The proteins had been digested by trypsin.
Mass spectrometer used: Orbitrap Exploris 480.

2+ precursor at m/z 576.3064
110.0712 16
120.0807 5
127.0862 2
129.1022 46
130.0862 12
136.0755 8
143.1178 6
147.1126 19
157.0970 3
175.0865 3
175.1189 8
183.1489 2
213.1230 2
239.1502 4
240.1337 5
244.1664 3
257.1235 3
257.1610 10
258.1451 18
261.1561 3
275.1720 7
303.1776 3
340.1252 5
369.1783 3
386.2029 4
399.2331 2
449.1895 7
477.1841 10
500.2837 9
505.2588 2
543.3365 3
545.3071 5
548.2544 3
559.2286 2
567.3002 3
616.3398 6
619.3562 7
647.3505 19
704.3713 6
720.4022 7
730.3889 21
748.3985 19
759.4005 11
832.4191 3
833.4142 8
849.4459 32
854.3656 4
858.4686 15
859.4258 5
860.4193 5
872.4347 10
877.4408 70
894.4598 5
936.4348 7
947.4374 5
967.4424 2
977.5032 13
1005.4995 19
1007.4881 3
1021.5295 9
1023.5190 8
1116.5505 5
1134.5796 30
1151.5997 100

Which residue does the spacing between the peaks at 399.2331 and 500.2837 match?
The residue mass of threonine (T) is 101.0477, which matches the gap of 101.0506.

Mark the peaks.
147.1126 y1; 275.1720 y2; 505.2588 y4; 399.2331 b3; 500.2837 b4; 647.3505 b5; 748.3985 b6; 877.4408 b7; 1005.4995 b8; 129.1022 y1-18; 130.0862 y1-17; 257.1610 y2-18; 258.1451 y2-17; 386.2029 y3-18; 730.3889 b6-18; 859.4258 b7-18; 860.4193 b7-17; 619.3562 a5; 720.4022 a6; 849.4459 a7; 977.5032 a8; 567.3002 precursor-18^2; 1151.5997 precursor; 120.0807 immonium F

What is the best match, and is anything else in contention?
* REITFTEQK	secure

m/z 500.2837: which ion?
The peak at m/z 500.2837 is assigned to b4, which represents the first 4 residues (REIT), charge 1+.